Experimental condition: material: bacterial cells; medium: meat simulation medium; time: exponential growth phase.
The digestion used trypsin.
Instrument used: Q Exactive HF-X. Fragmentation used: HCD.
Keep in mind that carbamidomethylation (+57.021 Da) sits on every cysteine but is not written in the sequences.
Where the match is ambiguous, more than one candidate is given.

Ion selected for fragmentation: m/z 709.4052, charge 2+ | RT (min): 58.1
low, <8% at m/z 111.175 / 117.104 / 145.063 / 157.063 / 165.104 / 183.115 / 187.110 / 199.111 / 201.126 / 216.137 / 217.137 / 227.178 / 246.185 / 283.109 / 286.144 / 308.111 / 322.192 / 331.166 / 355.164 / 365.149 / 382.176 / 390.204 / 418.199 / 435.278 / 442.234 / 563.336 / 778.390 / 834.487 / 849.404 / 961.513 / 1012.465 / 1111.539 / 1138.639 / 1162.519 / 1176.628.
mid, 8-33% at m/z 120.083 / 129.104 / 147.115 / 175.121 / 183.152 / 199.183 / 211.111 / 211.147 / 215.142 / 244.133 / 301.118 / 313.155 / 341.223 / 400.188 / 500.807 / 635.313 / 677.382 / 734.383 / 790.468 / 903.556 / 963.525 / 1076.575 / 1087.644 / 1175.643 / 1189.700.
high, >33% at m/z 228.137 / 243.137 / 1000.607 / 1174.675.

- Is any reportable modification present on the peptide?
  No, none to report.

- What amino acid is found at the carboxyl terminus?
  Arginine, R.

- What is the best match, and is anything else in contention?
  SGVSSPIINQLFR (99%)

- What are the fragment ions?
  imm. F = 120.083 | b2 = 145.063 | y1 = 175.121 | internal PI-CO = 183.152 | internal VS = 187.110 | internal II-CO = 199.183 | internal PI = 211.147 | a3 = 216.137 | internal II = 227.178 | b3 = 244.133 | b4-H2O = 313.155 | y2 = 322.192 | b4 = 331.166 | a5 = 390.204 | b5-H2O = 400.188 | b5 = 418.199 | y3 = 435.278 | y8(2+) = 500.807 | y4 = 563.336 | y5 = 677.382 | y6 = 790.468 | y7 = 903.556 | y8 = 1000.607 | y9 = 1087.644 | y10 = 1174.675
Another precursor seems to contribute: VQLIESMSGILVK (2+, m/z 708.92): y1 = 147.115 | b2 = 228.137 | y2 = 246.185 | b3 = 341.223 | y8 = 834.487 | y9 = 963.525 | y11 = 1189.700